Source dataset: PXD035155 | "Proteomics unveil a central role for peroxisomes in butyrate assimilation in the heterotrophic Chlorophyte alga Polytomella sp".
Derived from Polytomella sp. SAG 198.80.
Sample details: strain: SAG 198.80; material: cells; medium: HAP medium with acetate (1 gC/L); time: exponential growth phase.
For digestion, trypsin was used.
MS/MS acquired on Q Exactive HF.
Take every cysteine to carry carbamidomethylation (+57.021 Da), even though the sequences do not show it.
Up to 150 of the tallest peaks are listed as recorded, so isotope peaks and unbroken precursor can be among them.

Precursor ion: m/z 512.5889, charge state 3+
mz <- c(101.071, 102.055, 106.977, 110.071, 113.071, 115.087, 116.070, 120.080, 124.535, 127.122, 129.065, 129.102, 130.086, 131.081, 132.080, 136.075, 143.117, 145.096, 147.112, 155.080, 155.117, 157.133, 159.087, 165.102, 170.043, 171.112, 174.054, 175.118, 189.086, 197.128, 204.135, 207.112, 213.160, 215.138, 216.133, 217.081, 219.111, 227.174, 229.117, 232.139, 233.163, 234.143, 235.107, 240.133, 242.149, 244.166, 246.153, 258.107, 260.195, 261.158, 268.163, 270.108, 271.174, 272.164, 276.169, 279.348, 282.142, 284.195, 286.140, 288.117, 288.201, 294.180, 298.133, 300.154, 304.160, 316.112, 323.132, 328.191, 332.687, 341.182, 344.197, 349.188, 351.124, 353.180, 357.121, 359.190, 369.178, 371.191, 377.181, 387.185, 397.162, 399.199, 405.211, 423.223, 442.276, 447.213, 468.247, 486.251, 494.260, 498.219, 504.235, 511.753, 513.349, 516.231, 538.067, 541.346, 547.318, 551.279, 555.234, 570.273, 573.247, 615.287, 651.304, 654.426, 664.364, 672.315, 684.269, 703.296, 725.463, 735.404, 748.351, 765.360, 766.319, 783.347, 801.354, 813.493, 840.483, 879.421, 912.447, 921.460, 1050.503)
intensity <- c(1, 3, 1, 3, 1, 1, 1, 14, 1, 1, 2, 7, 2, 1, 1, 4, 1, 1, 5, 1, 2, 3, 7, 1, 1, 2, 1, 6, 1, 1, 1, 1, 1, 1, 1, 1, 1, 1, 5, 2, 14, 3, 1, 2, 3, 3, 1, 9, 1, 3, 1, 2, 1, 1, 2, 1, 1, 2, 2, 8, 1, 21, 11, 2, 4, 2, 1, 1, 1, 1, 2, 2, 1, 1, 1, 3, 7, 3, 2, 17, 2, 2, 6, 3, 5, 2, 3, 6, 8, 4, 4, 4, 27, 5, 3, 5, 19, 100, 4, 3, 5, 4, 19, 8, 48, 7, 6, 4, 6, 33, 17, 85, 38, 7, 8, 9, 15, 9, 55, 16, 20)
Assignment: VSAEVEGEALGAEFK
Chance of being right: 0.98
Also possible: none close
PTMs: none
Elemental formula: C67H106N16O25
Calculated monoisotopic mass: 1534.7515 Da
Precursor mass error: -4.3 ppm
Bonds covered: 11 of 14
Observed mass: 1534.745 Da
Stretches of unproven order: V1-E4
Marked peaks:
101.071,int. GA-CO
102.055,immonium E
120.080,immonium F
129.065,int. GA
129.102,y(1)-H2O
130.086,y(1)-NH3
143.117,int. LG-CO
147.112,y(1)
171.112,int. LG
229.117,int. EV
240.133,b(3)-H2O
242.149,int. ALG
258.107,int. GEA
270.108,int. SAE-H2O
276.169,y(2)-H2O
282.142,int. AEV-H2O
286.140,int. VEG
288.117,int. SAE
294.180,y(2)
300.154,int. AEV
316.112,int. EGE
332.687,y(6)(2+)
359.190,a(4)
369.178,b(4)-H2O
371.191,int. GEAL
387.185,b(4)
405.211,y(3)-H2O
423.223,y(3)
468.247,b(5)-H2O
486.251,b(5)
494.260,y(4)
551.279,y(5)
615.287,b(6)
664.364,y(6)
672.315,b(7)
735.404,y(7)
783.347,b(8)-H2O
801.354,b(8)
921.460,y(9)
1050.503,y(10)